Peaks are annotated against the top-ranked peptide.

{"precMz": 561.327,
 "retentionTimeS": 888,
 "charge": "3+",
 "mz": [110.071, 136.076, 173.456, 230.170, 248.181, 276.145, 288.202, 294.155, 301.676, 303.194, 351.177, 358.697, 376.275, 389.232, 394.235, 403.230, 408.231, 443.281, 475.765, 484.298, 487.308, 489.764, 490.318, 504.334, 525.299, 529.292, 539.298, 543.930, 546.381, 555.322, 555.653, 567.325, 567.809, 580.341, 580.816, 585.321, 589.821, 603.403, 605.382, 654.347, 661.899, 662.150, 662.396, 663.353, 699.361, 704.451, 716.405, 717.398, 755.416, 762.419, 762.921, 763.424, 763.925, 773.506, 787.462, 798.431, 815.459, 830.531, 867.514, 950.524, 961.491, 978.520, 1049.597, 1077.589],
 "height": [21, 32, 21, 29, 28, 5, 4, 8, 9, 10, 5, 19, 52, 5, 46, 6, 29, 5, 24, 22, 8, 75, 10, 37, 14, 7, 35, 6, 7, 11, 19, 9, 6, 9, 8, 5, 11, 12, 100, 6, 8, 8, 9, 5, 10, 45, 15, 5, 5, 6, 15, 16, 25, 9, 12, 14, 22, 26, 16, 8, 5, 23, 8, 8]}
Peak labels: 605.382 y3, 489.764 b6^2+, 376.275 y1, 704.451 y4, 504.334 y2, 539.298 b7^2+, 136.076 imm Y, 408.231 b5^2+, 230.170 cleaved tag, 978.520 b6, 815.459 b5, 358.697 b4^2+, 555.653 prec-NH3^3+, 867.514 y5, 798.431 b5-NH3, 787.462 a5, 555.322 prec-H2O^3+, 589.821 b8^2+, 699.361 b4-NH3, 303.194 y3^2+, 301.676 b3^2+, 950.524 a6, 1049.597 a7, 487.308 y2-NH3, 1077.589 b7, 580.816 b8-H2O^2+, 961.491 b6-NH3, 585.321 b3-NH3
Peptide candidates:
1. [TMT6plex]-RSENVYVTQK[TMT6plex] 0.99
Monoisotopic mass: 1680.9565 Da | Taxon: Homo sapiens | Order not fixed by the main ion series: R1-E3

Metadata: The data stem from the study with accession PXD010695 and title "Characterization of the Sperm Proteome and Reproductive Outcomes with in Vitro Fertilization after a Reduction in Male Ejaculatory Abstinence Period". Sample source (organism): Homo sapiens. Digestion of the proteins employed trypsin. Fragmentation was carried out by HCD, with Orbitrap Fusion as the instrument.